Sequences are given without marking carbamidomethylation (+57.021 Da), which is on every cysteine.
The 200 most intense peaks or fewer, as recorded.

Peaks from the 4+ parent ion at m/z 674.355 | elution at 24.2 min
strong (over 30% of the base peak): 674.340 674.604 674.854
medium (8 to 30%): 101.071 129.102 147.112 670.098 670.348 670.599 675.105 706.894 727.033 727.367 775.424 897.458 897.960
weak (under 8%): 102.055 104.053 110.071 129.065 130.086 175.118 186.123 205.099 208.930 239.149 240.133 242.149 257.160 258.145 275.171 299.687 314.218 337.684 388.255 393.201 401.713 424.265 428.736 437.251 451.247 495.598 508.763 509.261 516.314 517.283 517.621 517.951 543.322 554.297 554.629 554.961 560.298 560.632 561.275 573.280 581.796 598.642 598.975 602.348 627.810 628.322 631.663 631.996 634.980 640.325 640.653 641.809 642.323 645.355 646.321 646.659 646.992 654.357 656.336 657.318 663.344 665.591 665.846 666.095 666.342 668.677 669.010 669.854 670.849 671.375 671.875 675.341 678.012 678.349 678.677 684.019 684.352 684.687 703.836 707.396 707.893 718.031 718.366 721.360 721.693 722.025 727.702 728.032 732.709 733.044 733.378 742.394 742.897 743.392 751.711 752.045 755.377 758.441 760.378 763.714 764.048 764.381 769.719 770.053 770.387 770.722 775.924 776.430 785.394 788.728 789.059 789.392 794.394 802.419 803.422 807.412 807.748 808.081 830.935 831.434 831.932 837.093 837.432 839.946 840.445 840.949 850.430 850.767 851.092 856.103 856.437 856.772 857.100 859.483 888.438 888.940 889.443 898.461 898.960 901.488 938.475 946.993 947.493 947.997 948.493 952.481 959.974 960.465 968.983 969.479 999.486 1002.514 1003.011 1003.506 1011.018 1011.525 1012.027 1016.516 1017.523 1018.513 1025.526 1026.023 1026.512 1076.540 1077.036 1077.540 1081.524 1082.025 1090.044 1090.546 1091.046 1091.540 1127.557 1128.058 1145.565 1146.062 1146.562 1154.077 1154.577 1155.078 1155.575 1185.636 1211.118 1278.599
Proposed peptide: KGKQTMQVDEHARPQTTLEQLQK [99%]
PTMs: none | Monoisotopic mass: 2693.3919 Da | Share of listed intensity explained: 59% | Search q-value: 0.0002 | Protein: 3-ketoacyl-CoA thiolase, mitochondrial (ACAA2, P42765) | Location: 212-234 | Species: Homo sapiens | Neutral mass: 2693.391 Da | Residues whose order the peaks leave open: P14-T16
Marked peaks:
- y1, 147.112
- y2, 275.171
- y3, 388.255
- y4, 516.314
- y5, 645.355
- y6, 758.441
- y7, 859.483
- y10, 1185.636
- y11++, 671.375
- y12++, 706.894
- y13++, 775.424
- y13+++, 517.283
- y14++, 839.946
- y14+++, 560.298
- y15++, 897.458
- y15+++, 598.642
- y16++, 946.993
- y16+++, 631.663
- y17++, 1011.018
- y18++, 1076.540
- y18+++, 718.031
- y19+++, 751.711
- y20+++, 794.394
- y21+++, 837.093
- y22+++, 856.103
- b2, 186.123
- b3, 314.218
- b5, 543.322
- b6++, 337.684
- b7, 802.419
- b7++, 401.713
- b8, 901.488
- b8++, 451.247
- b9, 1016.516
- b9++, 508.763
- b10, 1145.565
- b10++, 573.280
- b11++, 641.809
- b13++, 755.377
- b17++, 968.983
- b17+++, 646.321
- b18++, 1025.526
- b18+++, 684.019
- b19++, 1090.044
- b19+++, 727.033
- b20++, 1154.077
- b20+++, 769.719
- b21+++, 807.412
- y1-H2O, 129.102
- y1-NH3, 130.086
- y2-H2O, 257.160
- y2-NH3, 258.145
- y5-NH3, 628.322
- y14-H2O++, 830.935
- y14-NH3++, 831.434
- y15-NH3++, 888.940
- y16-NH3++, 938.475
- y17-NH3++, 1002.514
- b4-H2O, 424.265
- b7-NH3, 785.394
- b7-NH3++, 393.201
- b9-NH3, 999.486
- b10-H2O, 1127.557
- b17-H2O++, 959.974
- b19-NH3++, 1081.524
- precursor-H2O++++, 669.854
- precursor-NH3++++, 670.098
- int. QL, 242.149
- imm. Q, 101.071
- imm. E, 102.055
- imm. M, 104.053
- imm. H, 110.071
- b9++ iso1, 509.261
- y13+++ iso1, 517.621
- y13+++ iso2, 517.951
- y14+++ iso1, 560.632
- y15+++ iso1, 598.975
- y16+++ iso1, 631.996
- b17+++ iso1, 646.659
- b17+++ iso2, 646.992
- precursor-NH3++++ iso1, 670.348
- precursor-NH3++++ iso2, 670.599
- precursor-NH3++++ iso3, 670.849
- y11++ iso1, 671.875
- b18+++ iso1, 684.352
- b18+++ iso2, 684.687
- y12++ iso1, 707.396
- y12++ iso2, 707.893
- y18+++ iso1, 718.366
- b19+++ iso1, 727.367
- b19+++ iso2, 727.702
- b19+++ iso3, 728.032
- y19+++ iso1, 752.045
- b20+++ iso1, 770.053
- b20+++ iso2, 770.387
- b20+++ iso3, 770.722
- y13++ iso1, 775.924
- y13++ iso2, 776.430
- b7 iso1, 803.422
- b21+++ iso1, 807.748
- b21+++ iso2, 808.081
- y14-NH3++ iso1, 831.932
- y21+++ iso1, 837.432
- y14++ iso1, 840.445
- y14++ iso2, 840.949
- y22+++ iso1, 856.437
- y22+++ iso2, 856.772
- y22+++ iso3, 857.100
- y15-NH3++ iso1, 889.443
- y15++ iso1, 897.960
- y15++ iso2, 898.461
- y15++ iso3, 898.960
- y16++ iso1, 947.493
- y16++ iso2, 947.997
- y16++ iso3, 948.493
- b17++ iso1, 969.479
- y17-NH3++ iso1, 1003.011
- y17-NH3++ iso2, 1003.506
- y17++ iso1, 1011.525
- y17++ iso2, 1012.027
- b9 iso1, 1017.523
- b18++ iso1, 1026.023
- y18++ iso1, 1077.036
- y18++ iso2, 1077.540
- b19-NH3++ iso1, 1082.025
- b19++ iso1, 1090.546
- b19++ iso2, 1091.046
- b19++ iso3, 1091.540
- b10 iso1, 1146.562
- b20++ iso1, 1154.577
- b20++ iso2, 1155.078
- b20++ iso3, 1155.575

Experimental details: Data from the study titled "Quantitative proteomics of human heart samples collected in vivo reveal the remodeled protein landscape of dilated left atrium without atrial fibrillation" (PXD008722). The sample material stems from Homo sapiens. The sample: material: right atrium biopsy; clinical group: mitral valve regurgitation; fraction: 11. The protein sample was treated with trypsin for digestion. Data were collected with HCD fragmentation on Q Exactive.